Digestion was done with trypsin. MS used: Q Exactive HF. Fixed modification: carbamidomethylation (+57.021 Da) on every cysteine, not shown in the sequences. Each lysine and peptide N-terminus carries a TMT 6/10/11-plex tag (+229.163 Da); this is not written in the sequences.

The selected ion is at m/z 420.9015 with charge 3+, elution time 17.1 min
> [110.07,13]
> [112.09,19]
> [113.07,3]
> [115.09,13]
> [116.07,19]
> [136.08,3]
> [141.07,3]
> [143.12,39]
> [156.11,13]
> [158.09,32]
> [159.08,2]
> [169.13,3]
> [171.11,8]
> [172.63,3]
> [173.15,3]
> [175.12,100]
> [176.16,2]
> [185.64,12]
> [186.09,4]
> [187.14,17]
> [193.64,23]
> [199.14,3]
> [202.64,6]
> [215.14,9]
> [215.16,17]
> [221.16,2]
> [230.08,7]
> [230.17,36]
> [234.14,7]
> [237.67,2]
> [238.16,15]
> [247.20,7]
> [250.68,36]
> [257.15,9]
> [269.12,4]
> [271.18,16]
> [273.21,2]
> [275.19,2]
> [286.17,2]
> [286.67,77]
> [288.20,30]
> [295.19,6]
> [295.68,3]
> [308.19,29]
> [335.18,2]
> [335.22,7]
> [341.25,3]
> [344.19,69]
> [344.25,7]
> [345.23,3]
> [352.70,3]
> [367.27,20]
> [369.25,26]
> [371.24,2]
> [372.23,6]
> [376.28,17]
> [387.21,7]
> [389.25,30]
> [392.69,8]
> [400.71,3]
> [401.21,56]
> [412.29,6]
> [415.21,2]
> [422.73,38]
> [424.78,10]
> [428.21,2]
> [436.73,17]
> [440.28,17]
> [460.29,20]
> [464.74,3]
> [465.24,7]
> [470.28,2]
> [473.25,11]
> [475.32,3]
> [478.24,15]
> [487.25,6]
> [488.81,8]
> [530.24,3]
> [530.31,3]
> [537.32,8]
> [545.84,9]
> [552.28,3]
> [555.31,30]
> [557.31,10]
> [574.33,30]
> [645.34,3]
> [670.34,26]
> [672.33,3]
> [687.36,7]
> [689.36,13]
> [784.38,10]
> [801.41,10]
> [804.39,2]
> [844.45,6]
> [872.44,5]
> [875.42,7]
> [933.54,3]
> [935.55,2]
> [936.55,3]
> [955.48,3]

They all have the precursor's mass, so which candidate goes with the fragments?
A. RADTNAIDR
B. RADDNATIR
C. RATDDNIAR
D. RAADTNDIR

Candidate B. For the b and y ions, the match counts are 6 for A, 17 for B, 4 for C and 6 for D.

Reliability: confident
Identified fragments:
112.09,immonium R-NH3
158.09,y1-NH3
175.12,y1
186.09,int NA
187.14,int TI-CO
193.64,b1²⁺
215.14,int TI
230.08,int DN
230.17,whole tag
271.18,y2-NH3
286.67,b3²⁺
288.20,y2
335.18,b4-H2O²⁺
344.19,b4²⁺
371.24,y3-H2O
372.23,y3-NH3
389.25,y3
392.69,b5-NH3²⁺
401.21,b5²⁺
428.21,b6-NH3²⁺
436.73,b6²⁺
440.28,b2-NH3
460.29,y4
478.24,b7-H2O²⁺
487.25,b7²⁺
555.31,b3-NH3
557.31,y5-NH3
574.33,y5
670.34,b4-NH3
672.33,y6-NH3
687.36,b4
689.36,y6
784.38,b5-NH3
801.41,b5
804.39,y7
844.45,a6
872.44,b6
875.42,y8
955.48,b7-H2O